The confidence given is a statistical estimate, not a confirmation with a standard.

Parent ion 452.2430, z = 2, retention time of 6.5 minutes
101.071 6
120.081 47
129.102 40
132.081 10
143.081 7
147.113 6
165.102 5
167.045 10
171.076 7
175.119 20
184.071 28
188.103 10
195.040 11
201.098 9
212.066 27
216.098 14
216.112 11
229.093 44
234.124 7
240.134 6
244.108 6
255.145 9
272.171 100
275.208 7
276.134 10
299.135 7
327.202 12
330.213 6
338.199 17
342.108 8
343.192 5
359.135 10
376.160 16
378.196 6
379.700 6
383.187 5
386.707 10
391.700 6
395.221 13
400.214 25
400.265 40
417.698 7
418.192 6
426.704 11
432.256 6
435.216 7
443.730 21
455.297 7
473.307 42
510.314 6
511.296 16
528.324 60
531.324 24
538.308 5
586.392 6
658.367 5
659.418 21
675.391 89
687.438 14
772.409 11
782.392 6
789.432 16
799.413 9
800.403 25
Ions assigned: 101.071 Q immonium, 120.081 F immonium, 175.119 y(1), 201.098 a(2), 212.066 b(2)-NH3, 229.093 b(2), 255.145 y(2)-NH3, 272.171 y(2), 276.134 FQ internal, 338.199 y(5)^2+, 359.135 b(3)-NH3, 376.160 b(3), 386.707 y(6)-NH3^2+, 395.221 y(6)^2+, 400.265 y(3), 443.730 parent-NH3^2+, 510.314 y(4)-H2O, 511.296 y(4)-NH3, 528.324 y(4), 658.367 y(5)-NH3, 675.391 y(5), 772.409 y(6)-NH3, 789.432 y(6)
Peptide: NNFQKPR
Estimated confidence: confident
Modified residues: none | Chemical formula: C39H62N14O11 | Mass error: -0.9 ppm | Matched intensity: 56% | Protein: Myosin-6 (MYH6, P13533) | Organism: Homo sapiens | Measured neutral mass: 902.471 Da | Stretches of unproven order: none

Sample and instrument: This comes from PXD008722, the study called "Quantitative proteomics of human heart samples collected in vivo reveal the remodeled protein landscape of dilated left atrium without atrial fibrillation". In terms of species, the sample is from Homo sapiens. Sample conditions: material: right atrium biopsy; clinical group: mitral valve regurgitation; fraction: 3. The peptides come from proteins digested with trypsin. Instrument: Q Exactive (fragmentation by HCD).